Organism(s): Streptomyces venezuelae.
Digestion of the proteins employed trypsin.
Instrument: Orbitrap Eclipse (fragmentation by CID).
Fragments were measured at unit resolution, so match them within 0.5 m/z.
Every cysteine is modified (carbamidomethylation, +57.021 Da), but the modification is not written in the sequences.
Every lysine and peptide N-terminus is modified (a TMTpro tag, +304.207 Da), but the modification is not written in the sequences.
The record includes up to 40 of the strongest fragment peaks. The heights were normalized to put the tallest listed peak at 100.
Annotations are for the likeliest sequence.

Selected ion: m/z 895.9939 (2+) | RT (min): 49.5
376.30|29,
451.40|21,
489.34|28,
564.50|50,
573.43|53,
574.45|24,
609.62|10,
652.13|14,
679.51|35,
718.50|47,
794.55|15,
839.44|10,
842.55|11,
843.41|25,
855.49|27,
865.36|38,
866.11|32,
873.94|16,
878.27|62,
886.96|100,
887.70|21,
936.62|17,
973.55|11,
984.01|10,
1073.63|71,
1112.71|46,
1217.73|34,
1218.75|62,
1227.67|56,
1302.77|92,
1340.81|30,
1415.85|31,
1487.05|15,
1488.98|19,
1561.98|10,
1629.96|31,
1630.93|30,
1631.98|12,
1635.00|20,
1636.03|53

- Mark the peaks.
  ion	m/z
y1	451.40
y2	564.50
y3	679.51
y4	794.55
y6	936.62
y7	1073.63
y9	1302.77
y9^2	652.13
y10	1415.85
b1	376.30
b2	489.34
b4	718.50
b5	855.49
b8	1112.71
b9	1227.67
b10	1340.81
prec-H2O^2	886.96

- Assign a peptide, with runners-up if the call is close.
  AINDHAADDIK
P(correct): 99%

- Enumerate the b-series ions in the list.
  b1, b2, b4, b5, b8, b9 and b10.